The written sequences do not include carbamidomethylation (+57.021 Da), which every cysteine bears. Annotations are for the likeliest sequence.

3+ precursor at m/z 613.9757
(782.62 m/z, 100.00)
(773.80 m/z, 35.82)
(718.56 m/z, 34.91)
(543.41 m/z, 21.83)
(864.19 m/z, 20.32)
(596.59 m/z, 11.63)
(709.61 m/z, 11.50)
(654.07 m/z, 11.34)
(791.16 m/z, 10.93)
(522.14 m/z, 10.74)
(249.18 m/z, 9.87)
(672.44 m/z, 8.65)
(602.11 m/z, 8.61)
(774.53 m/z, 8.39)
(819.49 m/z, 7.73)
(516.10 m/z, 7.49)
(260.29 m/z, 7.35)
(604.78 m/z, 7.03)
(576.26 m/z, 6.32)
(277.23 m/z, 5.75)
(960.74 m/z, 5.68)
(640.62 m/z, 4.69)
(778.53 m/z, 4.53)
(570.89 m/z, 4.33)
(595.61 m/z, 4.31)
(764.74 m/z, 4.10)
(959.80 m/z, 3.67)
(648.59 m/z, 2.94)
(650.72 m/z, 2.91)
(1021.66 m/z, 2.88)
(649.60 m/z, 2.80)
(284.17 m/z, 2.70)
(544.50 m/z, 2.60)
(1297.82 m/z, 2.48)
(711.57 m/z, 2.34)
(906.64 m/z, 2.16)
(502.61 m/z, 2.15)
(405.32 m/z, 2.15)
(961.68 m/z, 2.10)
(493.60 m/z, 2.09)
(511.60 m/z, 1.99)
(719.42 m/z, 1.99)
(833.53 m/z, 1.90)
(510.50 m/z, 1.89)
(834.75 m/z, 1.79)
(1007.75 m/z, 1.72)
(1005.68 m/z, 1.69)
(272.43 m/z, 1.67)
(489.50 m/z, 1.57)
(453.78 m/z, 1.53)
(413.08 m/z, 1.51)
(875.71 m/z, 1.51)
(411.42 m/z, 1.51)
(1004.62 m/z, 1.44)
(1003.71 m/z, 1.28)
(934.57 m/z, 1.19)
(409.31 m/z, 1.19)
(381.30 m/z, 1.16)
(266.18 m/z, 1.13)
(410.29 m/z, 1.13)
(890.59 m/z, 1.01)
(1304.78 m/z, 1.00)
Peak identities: 260.29 -> y2 +LK; 543.41 -> y5 +PAD; 672.44 -> y6 +E; 819.49 -> y7 +F; 906.64 -> y8 +S; 654.07 -> y12(2+); 718.56 -> y13(2+) +E; 782.62 -> y14(2+) +Q; 522.14 -> y14(3+); 864.19 -> y15(2+) +Y; 277.23 -> b2 +LY; 405.32 -> b3 +Q; 833.53 -> b7; 934.57 -> b8 +T; 1021.66 -> b9 +S; 1297.82 -> b11 +FE; 791.16 -> b14(2+) +PAD; 709.61 -> y13-H2O(2+); 249.18 -> a2; 773.80 -> y14-H2O(2+) or y14-NH3(2+); 544.50 -> y5 M+1
Matches:
1. LYQENGKTSFEPADLK: confident, 99%
Chemical formula: C82H126N20O28 | Calculated mass: 1838.9050 Da | Precursor mass error: +0.1 ppm | Matched intensity: 71% | Organism: Staphylococcus aureus

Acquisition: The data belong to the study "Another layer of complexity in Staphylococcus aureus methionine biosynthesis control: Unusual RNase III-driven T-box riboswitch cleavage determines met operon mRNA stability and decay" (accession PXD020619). Source organism: Staphylococcus aureus subsp. aureus str. Newman. Conditions of this sample: strain: Newman; material: cells; medium: chemically defined medium without methionine; treatment: methionine addition after methionine deprivation; dose: 10 mM methionine. The sample was digested using trypsin. MS2 resolution: low (0.5 m/z tolerance).